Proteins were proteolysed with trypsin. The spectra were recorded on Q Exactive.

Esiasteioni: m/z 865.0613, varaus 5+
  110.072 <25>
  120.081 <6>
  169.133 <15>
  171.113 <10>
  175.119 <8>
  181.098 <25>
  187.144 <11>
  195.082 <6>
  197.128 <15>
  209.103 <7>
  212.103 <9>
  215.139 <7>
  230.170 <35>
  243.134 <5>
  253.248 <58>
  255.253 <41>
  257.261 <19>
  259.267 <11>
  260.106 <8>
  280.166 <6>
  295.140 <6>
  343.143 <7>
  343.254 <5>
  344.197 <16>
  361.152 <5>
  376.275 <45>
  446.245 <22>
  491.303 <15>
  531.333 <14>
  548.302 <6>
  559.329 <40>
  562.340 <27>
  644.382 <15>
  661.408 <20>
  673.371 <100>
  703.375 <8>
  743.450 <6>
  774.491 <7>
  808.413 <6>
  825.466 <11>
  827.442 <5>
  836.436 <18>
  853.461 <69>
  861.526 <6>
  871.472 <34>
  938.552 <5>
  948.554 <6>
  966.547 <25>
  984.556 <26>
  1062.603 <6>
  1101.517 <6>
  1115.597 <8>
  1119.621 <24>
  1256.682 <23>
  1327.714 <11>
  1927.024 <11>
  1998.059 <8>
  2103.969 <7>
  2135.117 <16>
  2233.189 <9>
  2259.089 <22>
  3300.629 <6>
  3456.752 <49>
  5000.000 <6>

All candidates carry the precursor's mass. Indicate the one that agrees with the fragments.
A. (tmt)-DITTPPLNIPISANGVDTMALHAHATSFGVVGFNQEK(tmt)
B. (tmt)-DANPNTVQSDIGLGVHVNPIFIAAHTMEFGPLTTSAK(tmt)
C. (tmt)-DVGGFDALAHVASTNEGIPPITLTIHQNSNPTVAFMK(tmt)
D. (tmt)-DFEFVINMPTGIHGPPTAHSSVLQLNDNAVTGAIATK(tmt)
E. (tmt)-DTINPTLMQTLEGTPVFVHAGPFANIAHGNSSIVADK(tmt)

Final answer: E, (tmt)-DTINPTLMQTLEGTPVFVHAGPFANIAHGNSSIVADK(tmt). The counts of b and y ions that match are 2 for A, 1 for B, 1 for C, 1 for D and 21 for E.

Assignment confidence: 0.99
Peak annotations:
376.275  y1
491.303  y2
562.340  y3
661.408  y4
774.491  y5
861.526  y6
948.554  y7
1062.603  y8
1119.621  y9
1256.682  y10
1327.714  y11
1927.024  y17
1998.059  y18
2135.117  y19
827.442  y22³⁺
446.245  b2
559.329  b3
673.371  b4
871.472  b6
984.556  b7
1115.597  b8
644.382  y4-NH3
853.461  b6-H2O
966.547  b7-H2O
531.333  a3
169.133  internal PV-CO
171.113  internal VA
187.144  internal TI-CO
197.128  internal PV
209.103  internal HA
212.103  internal NP
215.139  internal TI
243.134  internal LE
260.106  internal MQ
343.143  internal MQT-H2O
344.197  internal PVF
361.152  internal MQT
110.072  Imm-H
120.081  Imm-F
230.170  cleaved tag